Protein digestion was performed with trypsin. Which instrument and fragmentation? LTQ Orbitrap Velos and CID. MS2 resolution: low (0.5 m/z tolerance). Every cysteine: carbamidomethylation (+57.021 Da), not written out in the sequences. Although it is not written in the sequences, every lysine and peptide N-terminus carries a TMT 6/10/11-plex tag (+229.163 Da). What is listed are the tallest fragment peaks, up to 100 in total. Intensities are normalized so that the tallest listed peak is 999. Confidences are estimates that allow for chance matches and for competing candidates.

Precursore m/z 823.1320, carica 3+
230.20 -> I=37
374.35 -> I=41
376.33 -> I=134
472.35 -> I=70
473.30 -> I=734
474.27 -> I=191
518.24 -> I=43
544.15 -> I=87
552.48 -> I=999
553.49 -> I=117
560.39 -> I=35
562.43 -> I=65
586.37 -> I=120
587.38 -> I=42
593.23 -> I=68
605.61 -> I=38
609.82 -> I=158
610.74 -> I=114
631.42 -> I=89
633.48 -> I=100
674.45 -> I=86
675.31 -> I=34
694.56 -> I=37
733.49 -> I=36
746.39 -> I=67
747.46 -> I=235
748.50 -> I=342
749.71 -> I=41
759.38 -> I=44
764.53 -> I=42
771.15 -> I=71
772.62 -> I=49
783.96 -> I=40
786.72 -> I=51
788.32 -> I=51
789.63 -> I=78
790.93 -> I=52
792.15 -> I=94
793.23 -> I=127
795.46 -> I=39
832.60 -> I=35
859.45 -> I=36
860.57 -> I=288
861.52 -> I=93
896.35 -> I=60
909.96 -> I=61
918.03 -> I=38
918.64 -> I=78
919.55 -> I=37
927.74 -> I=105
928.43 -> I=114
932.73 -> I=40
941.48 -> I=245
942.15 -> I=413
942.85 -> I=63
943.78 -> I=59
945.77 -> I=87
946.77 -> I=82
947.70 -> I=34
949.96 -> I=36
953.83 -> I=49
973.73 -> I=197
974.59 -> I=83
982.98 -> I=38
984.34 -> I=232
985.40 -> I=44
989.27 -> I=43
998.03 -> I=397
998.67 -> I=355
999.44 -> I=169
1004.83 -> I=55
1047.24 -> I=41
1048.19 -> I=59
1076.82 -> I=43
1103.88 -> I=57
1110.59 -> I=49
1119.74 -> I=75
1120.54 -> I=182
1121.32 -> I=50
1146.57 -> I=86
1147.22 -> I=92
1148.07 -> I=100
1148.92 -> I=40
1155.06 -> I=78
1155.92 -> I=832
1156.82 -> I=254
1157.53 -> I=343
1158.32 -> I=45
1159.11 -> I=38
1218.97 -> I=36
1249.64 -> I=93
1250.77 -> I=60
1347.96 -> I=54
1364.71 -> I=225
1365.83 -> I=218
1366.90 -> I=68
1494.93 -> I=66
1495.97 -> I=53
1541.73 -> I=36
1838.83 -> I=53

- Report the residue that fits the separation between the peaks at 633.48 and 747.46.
  The peaks are 113.98 apart, matching asparagine (N) with residue mass 114.04.

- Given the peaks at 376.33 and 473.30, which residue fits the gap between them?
  Difference 96.97, in line with proline (P) (residue mass 97.05).

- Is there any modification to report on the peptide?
  Nope.

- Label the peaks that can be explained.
  b_2+ (374.35) | y_1+ (376.33) | y_4++ (472.35) | y_2+ (473.30) | y_2+ 13C (474.27) | b_4+ (562.43) | y_3+ (586.37) | y_3+ 13C (587.38) | y_6++ (609.82) | b_5+ (633.48) | b_6+ (747.46) | b_7+ (860.57) | b_7+ 13C (861.52) | y_11++ (918.03) | b_13++ (941.48) | y_12++ (953.83) | b_8+ (973.73) | b_8+ 13C (974.59) | b_14++ (998.03) | y_5+ (1103.88) | b_9+ (1120.54) | b_10+ (1249.64) | b_10+ 13C (1250.77) | y_7+ (1347.96) | b_11+ (1364.71) | b_11+ 13C (1365.83) | y_8+ (1494.93) | y_8+ 13C (1495.97)

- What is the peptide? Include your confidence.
  GSSTANLIFEDCKIPK
Match probability: 99%

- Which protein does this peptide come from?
  Short-chain specific acyl-CoA dehydrogenase, mitochondrial (PECAL_5P27550, A0A8J2SVL1), residues 224 to 239.

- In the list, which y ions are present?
  y1, y2, y3, y4, y5, y6, y7, y8, y11 and y12.